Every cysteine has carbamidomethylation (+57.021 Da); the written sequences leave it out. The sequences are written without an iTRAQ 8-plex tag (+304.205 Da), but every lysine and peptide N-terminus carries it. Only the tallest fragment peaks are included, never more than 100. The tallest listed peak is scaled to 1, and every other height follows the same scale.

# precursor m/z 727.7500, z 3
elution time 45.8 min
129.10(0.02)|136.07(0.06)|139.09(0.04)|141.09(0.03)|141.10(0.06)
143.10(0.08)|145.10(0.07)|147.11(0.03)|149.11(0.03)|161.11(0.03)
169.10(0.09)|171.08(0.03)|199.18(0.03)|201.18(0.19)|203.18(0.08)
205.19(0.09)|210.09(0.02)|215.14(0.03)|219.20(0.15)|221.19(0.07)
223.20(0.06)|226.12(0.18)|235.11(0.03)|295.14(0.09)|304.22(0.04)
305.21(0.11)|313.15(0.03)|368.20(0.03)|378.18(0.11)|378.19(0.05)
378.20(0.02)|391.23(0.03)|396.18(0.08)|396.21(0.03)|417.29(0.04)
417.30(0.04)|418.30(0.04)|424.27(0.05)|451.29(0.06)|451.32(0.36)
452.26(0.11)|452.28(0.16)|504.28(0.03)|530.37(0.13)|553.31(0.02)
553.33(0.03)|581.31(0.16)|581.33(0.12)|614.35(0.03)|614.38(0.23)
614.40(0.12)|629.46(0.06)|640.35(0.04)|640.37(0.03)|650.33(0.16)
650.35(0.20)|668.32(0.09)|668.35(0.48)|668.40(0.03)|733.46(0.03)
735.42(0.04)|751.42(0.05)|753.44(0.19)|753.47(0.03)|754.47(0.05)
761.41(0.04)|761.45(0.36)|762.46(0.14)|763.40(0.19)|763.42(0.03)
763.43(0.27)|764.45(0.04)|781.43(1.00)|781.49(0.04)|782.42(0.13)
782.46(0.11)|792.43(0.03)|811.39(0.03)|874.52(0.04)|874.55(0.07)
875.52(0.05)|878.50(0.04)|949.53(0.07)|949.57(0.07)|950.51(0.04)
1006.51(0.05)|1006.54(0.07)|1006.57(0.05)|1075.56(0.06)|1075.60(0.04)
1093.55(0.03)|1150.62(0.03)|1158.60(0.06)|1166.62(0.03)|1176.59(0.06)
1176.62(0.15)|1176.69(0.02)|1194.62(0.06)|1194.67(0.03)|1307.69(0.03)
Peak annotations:
451.32 → y1 +K
614.38 → y2 +Y
761.45 → y3 +F
874.55 → y4 +I
452.28 → b1 +F
581.33 → b2 +E
668.35 → b3 +S
781.43 → b4 +L
878.50 → b5 +P
949.53 → b6 +A
1006.54 → b7 +G
1194.62 → b9 +ST
650.35 → b3-H2O
763.43 → b4-H2O
1075.56 → b8-H2O
1176.62 → b9-H2O
553.33 → a2
640.37 → a3
753.44 → a4
141.10 → internal PA-CO
169.10 → internal PA
226.12 → internal PAG
313.15 → internal PAGS
136.07 → imm Y
305.21 → tag ion
Top candidate: FESLPAGSTLIFYK 0.99
Modified residues: only the fixed ones
Monoisotopic mass: 2180.2343 Da
Precursor mass error: -2.8 ppm
Matched intensity: 51%
Observed mass: 2180.228 Da
Order taken from the database: S8-T9

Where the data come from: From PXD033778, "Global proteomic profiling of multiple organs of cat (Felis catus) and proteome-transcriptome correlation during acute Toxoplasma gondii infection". This sample is of Felis catus origin. Proteins were proteolysed with trypsin. The instrument used was TripleTOF 5600.